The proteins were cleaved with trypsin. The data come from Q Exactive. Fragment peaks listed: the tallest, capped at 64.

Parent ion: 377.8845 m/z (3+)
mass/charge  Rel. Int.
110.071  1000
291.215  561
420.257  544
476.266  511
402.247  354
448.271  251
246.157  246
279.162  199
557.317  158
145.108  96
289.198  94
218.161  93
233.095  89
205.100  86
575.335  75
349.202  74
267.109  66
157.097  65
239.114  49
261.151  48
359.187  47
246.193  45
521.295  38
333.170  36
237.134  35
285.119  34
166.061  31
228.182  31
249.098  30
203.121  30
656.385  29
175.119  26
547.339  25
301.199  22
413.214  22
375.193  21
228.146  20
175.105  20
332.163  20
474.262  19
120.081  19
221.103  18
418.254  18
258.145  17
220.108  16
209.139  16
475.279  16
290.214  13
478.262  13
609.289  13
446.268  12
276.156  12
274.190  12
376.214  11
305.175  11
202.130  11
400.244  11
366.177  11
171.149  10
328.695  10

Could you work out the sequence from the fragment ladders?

Since the precursor at m/z 377.8845 has charge 3+, its neutral mass is 1130.632 Da.

Starting from water plus a proton (19.018), the y series reads from the C-terminus:
y1 291.215: +272.197 = K(+144.10)
y2 420.257: +129.042 = E
y3 557.317: +137.060 = H
y4 656.385: +99.068 = V
MH+ exceeds the last y ion by 475.25, corresponding to an open gap

With a proton (1.007) as the starting point, the b ladder from the N-terminus reads:
b1 246.157: +245.150 = T with the terminal +144.10
b3 476.266: +230.109 = tentatively E + T, or M + V, order unknown
b4 575.335: +99.069 = V
The whole peptide (MH+ - H2O) lies 538.29 above the last b ion, matching an open gap

Partial sequence: [iTRAQ4plex]-T[230.109 Da]VHEK[iTRAQ4plex].

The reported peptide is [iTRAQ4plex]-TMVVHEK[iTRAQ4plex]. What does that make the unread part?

230.109 = MV (calculated 230.109)
Peptide mass: 1130.636 Da (calculated).

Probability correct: 99%
Fragment matches:
  110.071 immonium H
  145.108 intact tag
  209.139 VH-CO internal
  218.161 a1
  237.134 VH internal
  239.114 HE-CO internal
  246.157 b1
  249.098 HE-H2O internal
  267.109 HE internal
  274.190 y1-NH3
  279.162 y3 2+
  291.215 y1
  328.695 y4 2+
  349.202 a2
  359.187 b2-H2O
  366.177 VHE internal
  402.247 y2-H2O
  420.257 y2
  448.271 a3
  476.266 b3
  547.339 a4
  557.317 y3
  575.335 b4
  656.385 y4